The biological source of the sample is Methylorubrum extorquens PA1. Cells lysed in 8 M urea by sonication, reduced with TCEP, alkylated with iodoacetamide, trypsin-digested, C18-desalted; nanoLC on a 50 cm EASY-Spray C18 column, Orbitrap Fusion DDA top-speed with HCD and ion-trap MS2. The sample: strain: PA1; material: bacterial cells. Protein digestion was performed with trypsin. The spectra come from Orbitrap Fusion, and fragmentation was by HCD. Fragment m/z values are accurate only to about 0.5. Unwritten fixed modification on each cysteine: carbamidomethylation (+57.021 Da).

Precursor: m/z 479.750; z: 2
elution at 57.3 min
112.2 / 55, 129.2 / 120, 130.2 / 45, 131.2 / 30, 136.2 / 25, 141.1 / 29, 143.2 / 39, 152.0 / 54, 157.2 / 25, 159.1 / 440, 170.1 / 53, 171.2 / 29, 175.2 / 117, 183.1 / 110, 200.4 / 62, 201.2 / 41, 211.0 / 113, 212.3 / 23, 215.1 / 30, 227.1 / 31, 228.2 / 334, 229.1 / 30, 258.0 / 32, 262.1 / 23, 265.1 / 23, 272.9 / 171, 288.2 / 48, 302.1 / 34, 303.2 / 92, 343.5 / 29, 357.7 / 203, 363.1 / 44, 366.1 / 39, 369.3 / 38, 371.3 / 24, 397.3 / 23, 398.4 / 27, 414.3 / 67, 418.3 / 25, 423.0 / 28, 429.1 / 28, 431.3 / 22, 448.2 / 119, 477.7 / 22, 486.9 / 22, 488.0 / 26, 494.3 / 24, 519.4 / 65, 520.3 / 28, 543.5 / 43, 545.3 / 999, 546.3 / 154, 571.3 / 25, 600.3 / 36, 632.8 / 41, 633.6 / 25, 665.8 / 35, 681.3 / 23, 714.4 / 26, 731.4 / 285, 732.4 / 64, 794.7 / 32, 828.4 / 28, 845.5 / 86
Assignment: LNWPCIR
Estimated confidence: 0.99
Modifications: only the fixed ones | Share of listed intensity explained: 59% | Order taken from the database: none
What each peak is:
y1 175.2
y2 288.2
y3 448.2
y4 545.3
y5 731.4
y6 845.5
b2 228.2
b3 414.3
y1-H2O 157.2
y3-NH3 431.3
y5-NH3 714.4
y6-NH3 828.4
b2-NH3 211.0
b3-NH3 397.3
b4-NH3 494.3
immonium W 159.1
y4 M+1 546.3
y5 M+1 732.4